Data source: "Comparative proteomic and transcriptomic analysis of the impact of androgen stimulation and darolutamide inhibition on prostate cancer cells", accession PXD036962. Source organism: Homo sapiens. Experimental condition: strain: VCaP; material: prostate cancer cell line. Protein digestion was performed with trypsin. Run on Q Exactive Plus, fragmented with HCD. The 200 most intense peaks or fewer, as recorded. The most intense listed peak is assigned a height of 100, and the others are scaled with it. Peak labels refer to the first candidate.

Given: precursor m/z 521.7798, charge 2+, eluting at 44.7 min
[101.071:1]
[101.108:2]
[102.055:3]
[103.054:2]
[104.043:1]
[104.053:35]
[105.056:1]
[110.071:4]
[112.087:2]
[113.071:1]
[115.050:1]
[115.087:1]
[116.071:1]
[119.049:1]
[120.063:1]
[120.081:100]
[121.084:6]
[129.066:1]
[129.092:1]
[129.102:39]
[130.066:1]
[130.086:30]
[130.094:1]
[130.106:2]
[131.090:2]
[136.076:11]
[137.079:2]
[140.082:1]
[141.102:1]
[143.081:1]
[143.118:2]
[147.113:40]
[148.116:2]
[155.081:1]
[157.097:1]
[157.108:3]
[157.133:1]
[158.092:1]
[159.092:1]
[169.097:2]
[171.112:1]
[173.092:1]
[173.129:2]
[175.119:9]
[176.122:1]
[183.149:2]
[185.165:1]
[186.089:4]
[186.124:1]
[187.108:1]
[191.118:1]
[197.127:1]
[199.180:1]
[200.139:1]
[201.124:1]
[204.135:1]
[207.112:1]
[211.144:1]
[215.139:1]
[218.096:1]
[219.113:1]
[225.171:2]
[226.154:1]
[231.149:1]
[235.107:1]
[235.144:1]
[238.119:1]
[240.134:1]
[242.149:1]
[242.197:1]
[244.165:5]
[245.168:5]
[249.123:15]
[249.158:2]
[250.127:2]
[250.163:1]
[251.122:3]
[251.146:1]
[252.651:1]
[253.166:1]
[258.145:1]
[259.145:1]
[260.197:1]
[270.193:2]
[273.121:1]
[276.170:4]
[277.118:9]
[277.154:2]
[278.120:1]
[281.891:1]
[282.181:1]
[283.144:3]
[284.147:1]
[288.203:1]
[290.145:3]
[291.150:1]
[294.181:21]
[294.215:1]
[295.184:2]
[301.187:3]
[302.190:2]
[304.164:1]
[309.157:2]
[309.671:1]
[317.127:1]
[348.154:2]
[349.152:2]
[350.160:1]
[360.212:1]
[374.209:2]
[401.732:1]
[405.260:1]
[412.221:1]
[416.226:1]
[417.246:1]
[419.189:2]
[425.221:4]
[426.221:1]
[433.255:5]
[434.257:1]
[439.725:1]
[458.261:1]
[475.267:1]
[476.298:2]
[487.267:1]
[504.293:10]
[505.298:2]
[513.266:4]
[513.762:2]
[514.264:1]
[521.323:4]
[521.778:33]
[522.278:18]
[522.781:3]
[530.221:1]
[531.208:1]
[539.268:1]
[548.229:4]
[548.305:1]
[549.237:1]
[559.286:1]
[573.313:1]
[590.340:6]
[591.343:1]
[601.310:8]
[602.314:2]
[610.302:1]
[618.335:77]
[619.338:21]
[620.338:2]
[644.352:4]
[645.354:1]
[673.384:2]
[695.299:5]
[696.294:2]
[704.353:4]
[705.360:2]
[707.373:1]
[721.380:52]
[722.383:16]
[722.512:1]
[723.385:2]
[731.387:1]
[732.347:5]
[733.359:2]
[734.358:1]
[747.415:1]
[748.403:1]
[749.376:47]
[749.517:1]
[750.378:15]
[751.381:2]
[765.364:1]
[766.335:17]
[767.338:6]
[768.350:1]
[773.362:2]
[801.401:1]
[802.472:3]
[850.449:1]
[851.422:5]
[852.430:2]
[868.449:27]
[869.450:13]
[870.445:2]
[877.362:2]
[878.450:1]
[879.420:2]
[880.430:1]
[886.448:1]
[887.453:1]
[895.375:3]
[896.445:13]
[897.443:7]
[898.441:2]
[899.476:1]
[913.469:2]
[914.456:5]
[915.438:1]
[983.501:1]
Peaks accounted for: {"147.113": "y(1) +K", "294.181": "y(2) +F", "425.221": "y(3) +M", "539.268": "y(4) +N", "610.302": "y(5) +A", "773.362": "y(6) +Y", "886.448": "y(7) +I", "270.193": "b(2) +RI", "433.255": "b(3) +Y", "504.293": "b(4) +A", "252.651": "b(4)(2+)", "618.335": "b(5) +N", "309.671": "b(5)(2+)", "749.376": "b(6) +M", "896.445": "b(7) +F", "129.102": "y(1)-H2O", "130.086": "y(1)-NH3", "276.170": "y(2)-H2O", "277.154": "y(2)-NH3", "253.166": "b(2)-NH3", "416.226": "b(3)-NH3", "487.267": "b(4)-NH3", "601.310": "b(5)-NH3", "732.347": "b(6)-NH3", "879.420": "b(7)-NH3", "439.725": "b(7)-H2O(2+)", "242.197": "a(2)", "405.260": "a(3)", "476.298": "a(4)", "590.340": "a(5)", "721.380": "a(6)", "868.449": "a(7)", "513.266": "parent-NH3(2+)", "521.778": "parent(2+)", "207.112": "YA-CO internal", "235.107": "YA internal", "317.127": "ANM internal", "349.152": "YAN internal", "101.108": "Imm-K", "104.053": "Imm-M", "112.087": "Imm-R-NH3", "120.081": "Imm-F", "136.076": "Imm-Y", "105.056": "Imm-M isotope", "121.084": "Imm-F isotope", "131.090": "y(1)-NH3 isotope", "137.079": "Imm-Y isotope", "148.116": "y(1) isotope", "295.184": "y(2) isotope", "426.221": "y(3) isotope", "434.257": "b(3) isotope", "505.298": "b(4) isotope", "522.278": "parent(2+) isotope", "522.781": "parent(2+) 2nd isotope", "591.343": "a(5) isotope", "602.314": "b(5)-NH3 isotope", "619.338": "b(5) isotope", "620.338": "b(5) 2nd isotope", "722.383": "a(6) isotope", "723.385": "a(6) 2nd isotope", "750.378": "b(6) isotope", "751.381": "b(6) 2nd isotope", "869.450": "a(7) isotope", "880.430": "b(7)-NH3 isotope", "887.453": "y(7) isotope", "897.443": "b(7) isotope", "898.441": "b(7) 2nd isotope"}
Match: RIYANMFK
Reliability: high, 99%
Calculated mass: 1041.5430 Da
Mass error: +2.0 ppm
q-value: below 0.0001
Order taken from the database: none
Probable second peptide in the scan: FEAFEEDR, 2+, precursor 521.73. Ions: y(1) 175.119, b(2) 277.118, y(2) 290.145, b(3) 348.154, y(3) 419.189, y(4) 548.229, y(5) 695.299, y(6) 766.335, y(7) 895.375